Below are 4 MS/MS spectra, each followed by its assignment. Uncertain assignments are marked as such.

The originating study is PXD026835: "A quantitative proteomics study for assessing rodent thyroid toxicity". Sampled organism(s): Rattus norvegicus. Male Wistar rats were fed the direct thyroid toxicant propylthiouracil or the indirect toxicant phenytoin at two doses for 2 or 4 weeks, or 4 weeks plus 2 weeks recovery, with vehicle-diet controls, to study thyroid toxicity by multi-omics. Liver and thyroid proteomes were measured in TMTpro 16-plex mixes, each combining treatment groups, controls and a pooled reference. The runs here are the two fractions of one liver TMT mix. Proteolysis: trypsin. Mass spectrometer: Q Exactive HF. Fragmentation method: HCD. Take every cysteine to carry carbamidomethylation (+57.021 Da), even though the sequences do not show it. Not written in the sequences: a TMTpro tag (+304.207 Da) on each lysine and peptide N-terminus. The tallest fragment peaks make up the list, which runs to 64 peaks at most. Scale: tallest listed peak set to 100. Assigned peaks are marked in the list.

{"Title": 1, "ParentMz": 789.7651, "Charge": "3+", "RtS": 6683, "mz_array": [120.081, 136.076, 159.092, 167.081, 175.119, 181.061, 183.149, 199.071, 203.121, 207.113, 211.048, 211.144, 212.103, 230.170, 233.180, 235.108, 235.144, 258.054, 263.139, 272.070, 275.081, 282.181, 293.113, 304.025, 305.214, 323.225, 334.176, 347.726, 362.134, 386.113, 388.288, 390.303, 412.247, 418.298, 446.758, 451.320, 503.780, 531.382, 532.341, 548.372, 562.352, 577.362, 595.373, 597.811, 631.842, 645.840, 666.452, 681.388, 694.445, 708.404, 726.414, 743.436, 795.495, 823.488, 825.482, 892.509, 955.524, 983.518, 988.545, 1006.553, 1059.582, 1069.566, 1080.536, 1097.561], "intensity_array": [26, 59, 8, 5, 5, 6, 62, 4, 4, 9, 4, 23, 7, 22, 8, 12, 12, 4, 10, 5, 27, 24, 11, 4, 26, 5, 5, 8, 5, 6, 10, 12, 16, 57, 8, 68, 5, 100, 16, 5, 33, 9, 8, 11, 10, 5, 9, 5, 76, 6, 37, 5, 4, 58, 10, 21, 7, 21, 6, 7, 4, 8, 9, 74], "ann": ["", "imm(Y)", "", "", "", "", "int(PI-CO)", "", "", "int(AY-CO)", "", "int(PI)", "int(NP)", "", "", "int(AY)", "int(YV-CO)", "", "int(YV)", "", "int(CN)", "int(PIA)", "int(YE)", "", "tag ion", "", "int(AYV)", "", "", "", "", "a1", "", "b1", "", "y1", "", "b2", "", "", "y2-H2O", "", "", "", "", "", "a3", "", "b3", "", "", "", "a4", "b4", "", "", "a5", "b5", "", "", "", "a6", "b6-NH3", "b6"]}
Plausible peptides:
1. LLYECNPIAYVM[+15.9949]EK (90%)
Elemental formula: C95[13C]14H173N19[15N]4O30S2; Calculated monoisotopic mass: 2366.2511 Da; Precursor mass error: +9.4 ppm; Species: Rattus norvegicus

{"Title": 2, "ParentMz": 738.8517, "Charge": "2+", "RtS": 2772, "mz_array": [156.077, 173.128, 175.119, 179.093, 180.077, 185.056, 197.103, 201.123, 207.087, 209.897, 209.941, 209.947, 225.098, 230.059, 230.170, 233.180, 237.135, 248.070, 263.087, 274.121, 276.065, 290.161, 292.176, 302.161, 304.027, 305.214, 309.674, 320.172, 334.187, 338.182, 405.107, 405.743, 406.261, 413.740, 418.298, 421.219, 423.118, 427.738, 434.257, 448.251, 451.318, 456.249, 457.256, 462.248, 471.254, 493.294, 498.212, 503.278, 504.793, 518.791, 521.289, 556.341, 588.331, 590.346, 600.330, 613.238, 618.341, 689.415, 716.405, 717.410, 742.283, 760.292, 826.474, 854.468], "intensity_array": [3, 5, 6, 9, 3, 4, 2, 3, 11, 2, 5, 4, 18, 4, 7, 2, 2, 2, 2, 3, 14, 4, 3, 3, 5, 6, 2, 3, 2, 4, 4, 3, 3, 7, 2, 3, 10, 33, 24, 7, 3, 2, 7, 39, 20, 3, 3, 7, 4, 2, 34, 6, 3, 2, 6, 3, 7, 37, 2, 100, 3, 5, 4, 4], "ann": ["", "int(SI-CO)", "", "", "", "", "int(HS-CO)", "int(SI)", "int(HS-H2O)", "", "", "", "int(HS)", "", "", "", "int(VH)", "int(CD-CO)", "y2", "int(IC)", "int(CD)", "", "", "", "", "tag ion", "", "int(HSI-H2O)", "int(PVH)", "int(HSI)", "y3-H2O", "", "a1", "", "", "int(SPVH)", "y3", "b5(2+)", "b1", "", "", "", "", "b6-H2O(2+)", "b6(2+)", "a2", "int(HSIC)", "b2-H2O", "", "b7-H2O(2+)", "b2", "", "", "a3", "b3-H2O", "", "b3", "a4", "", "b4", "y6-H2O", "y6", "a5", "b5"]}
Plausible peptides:
1. ESPVHSICDE (99%)
Elemental formula: C55[13C]7H98N14[15N]2O23S; Calculated monoisotopic mass: 1475.6887 Da; Precursor mass error: +0.1 ppm; Species: Rattus norvegicus

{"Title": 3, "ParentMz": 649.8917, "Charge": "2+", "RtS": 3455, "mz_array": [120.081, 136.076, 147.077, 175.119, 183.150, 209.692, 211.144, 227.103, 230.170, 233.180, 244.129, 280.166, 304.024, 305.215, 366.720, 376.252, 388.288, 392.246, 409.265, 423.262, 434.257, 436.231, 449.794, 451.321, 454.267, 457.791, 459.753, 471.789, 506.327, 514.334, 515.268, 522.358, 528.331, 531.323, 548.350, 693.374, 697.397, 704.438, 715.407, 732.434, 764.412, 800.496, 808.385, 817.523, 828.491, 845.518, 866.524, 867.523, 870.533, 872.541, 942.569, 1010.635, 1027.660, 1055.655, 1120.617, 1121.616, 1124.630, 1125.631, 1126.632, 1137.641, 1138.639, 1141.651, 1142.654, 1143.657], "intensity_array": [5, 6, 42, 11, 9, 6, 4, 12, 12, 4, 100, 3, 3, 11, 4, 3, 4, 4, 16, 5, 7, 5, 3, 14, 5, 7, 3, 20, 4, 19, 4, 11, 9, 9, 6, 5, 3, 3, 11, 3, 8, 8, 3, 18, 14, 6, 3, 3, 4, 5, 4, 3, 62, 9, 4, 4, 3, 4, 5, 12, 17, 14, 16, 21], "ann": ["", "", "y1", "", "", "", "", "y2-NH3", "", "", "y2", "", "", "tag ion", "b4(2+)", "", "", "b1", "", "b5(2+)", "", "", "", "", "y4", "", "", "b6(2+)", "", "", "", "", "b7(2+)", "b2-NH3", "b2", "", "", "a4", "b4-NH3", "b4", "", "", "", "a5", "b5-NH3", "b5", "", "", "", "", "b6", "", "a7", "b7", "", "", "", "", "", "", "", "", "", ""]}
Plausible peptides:
1. SRPSLPLPQ (99%)
Elemental formula: C52[13C]7H100N14[15N]2O16; Calculated monoisotopic mass: 1297.7679 Da; Precursor mass error: +0.7 ppm; Species: Rattus norvegicus

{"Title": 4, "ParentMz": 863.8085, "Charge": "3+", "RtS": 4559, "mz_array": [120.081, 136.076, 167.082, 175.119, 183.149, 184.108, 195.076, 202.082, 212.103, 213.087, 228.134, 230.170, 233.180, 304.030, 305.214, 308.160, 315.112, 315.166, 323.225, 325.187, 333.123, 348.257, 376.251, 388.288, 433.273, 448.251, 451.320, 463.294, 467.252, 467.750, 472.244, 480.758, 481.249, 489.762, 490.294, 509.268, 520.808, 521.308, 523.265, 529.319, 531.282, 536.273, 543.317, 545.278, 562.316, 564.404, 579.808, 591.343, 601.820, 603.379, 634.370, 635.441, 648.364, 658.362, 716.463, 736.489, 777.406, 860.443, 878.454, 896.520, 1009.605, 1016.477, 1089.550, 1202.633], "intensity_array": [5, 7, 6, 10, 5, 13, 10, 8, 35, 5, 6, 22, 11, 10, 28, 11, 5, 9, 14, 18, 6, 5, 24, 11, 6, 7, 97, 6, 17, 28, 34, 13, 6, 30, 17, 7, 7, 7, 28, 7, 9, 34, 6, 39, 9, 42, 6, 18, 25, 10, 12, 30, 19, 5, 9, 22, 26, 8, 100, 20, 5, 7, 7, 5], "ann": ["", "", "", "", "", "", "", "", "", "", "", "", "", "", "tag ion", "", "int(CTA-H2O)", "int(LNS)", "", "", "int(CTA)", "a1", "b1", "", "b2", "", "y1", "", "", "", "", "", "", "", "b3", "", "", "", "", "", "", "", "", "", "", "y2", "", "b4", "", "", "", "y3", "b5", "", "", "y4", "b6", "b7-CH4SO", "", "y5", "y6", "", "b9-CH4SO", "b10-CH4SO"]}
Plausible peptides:
1. AGGTGEM[+15.9949]TQLLNSLCTAIK (75%)
2. AGGTGETM[+15.9949]QLLNSLCTAIK (10%)
Two adjacent residues could be the other way round.